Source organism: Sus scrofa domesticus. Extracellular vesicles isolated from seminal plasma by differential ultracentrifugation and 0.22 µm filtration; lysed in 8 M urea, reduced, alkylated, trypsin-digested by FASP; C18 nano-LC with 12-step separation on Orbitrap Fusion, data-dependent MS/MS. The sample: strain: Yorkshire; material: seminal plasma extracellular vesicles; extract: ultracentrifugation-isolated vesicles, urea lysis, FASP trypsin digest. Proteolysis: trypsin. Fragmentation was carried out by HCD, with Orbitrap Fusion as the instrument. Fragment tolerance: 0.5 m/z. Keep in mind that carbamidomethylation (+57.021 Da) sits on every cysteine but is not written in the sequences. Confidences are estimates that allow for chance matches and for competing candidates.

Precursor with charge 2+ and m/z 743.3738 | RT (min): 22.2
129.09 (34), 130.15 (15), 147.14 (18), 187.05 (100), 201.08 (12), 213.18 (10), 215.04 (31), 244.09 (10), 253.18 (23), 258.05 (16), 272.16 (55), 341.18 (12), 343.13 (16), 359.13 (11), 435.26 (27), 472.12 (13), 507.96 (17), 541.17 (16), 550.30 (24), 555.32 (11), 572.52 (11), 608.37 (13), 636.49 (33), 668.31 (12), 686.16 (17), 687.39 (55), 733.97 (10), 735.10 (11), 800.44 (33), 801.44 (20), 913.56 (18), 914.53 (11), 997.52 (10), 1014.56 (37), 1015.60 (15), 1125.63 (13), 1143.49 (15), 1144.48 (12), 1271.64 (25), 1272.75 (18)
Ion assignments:
129.09: y1-H2O
147.14: y1
187.05: a2
215.04: b2
244.09: a3
272.16: b3
343.13: b4
435.26: y3
472.12: b5
507.96: y8++
550.30: y4
555.32: b6-H2O
572.52: y9++
636.49: y11++
668.31: b7-H2O
686.16: y12++
687.39: y5
800.44: y6
801.44: y6 M+1
913.56: y7
914.53: y7 M+1
997.52: y8-NH3
1014.56: y8
1015.60: y8 M+1
1125.63: y9-H2O
1143.49: y9
1144.48: y9 M+1
1271.64: y11
1272.75: y11 M+1
Candidate peptides:
1. DVGAETLLHDCKK - 0.99
Formula: C62H104N18O22S; Calculated mass: 1484.7293 Da; Precursor mass error: +2.5 ppm; Measured neutral mass: 1484.733 Da; Stretches of unproven order: C11-K12